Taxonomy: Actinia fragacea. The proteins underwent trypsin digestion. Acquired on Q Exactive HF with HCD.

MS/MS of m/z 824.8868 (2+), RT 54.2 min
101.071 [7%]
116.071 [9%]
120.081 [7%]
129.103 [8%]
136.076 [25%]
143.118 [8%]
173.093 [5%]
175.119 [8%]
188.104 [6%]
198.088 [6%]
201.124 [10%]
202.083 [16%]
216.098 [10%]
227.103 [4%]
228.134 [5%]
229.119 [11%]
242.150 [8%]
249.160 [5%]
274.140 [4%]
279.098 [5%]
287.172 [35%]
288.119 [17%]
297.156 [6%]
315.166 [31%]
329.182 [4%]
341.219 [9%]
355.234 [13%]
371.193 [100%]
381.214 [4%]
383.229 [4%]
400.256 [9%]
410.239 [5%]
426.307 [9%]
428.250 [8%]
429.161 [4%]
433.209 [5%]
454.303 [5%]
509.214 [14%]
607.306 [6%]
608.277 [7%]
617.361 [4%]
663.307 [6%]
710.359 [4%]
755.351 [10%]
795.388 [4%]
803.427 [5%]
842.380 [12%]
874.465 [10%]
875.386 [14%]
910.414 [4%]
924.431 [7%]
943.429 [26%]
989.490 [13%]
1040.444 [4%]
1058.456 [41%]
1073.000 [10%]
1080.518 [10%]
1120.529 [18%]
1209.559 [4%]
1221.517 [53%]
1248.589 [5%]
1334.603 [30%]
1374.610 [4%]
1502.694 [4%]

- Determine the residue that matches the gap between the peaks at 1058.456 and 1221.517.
  The residue mass of tyrosine (Y) is 163.063, which matches the gap of 163.061.

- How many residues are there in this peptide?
  15 residues in total.

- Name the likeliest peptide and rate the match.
  TGGVLYDTSFVSC[+57.0215]SR, confident

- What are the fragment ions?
  175.119 = y1 | 509.214 = y4 | 608.277 = y5 | 755.351 = y6 | 842.380 = y7 | 943.429 = y8 | 1058.456 = y9 | 1221.517 = y10 | 1334.603 = y11 | 216.098 = b3 | 315.166 = b4 | 428.250 = b5 | 1040.444 = y9-H2O | 198.088 = b3-H2O | 297.156 = b4-H2O | 410.239 = b5-H2O | 188.104 = a3 | 287.172 = a4 | 400.256 = a5 | 279.098 = internal YD | 120.081 = F immonium | 136.076 = Y immonium

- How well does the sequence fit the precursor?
  Computed m/z 824.8854, giving +1.7 ppm error.

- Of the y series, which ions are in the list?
  y1, y4, y5, y6, y7, y8, y9, y10 and y11.

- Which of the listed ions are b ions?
  b3, b4 and b5.